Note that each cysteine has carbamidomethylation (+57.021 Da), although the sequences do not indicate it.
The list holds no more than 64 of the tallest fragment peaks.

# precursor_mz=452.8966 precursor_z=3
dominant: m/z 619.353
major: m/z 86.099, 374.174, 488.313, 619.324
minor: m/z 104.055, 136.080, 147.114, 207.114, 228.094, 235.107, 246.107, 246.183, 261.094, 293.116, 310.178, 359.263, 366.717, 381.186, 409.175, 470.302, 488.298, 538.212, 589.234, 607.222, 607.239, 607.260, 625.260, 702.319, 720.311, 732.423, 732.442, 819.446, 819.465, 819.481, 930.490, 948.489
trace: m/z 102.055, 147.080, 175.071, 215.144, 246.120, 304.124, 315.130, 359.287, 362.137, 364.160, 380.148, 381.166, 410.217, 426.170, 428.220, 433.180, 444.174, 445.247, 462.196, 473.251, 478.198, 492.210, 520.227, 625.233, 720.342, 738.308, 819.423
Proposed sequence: SSAYESLMEIVK
Est. probability: 99%
Monoisotopic mass: 1355.6643 Da
Mass error: +2.7 ppm
Cleavages seen: 10 of 11
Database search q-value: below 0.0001
Protein match: Importin subunit beta-1 (KPNB1, Q14974)
Organism: Homo sapiens
Labelled peaks: 86.10 [immonium L/I], 102.06 [immonium E], 104.06 [immonium M], 147.11 [y1], 175.07 [b2], 207.11 [AY-CO internal], 228.09 [b3-H2O], 235.11 [AY internal], 246.11 [b3], 246.18 [y2], 310.18 [y5++], 359.26 [y3], 366.72 [y6++], 374.17 [LME internal], 409.18 [b4], 470.30 [y4-H2O], 488.31 [y4], 538.21 [b5], 607.24 [b6-H2O], 619.35 [y5], 720.31 [b7-H2O], 732.42 [y6], 819.47 [y7], 930.49 [y8-H2O], 948.49 [y8]

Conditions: The sample derives from Homo sapiens. Sample conditions: material: induced pluripotent stem cells; strain: 32R1-P32. Proteolysis was carried out with trypsin. Measured on TripleTOF 5600.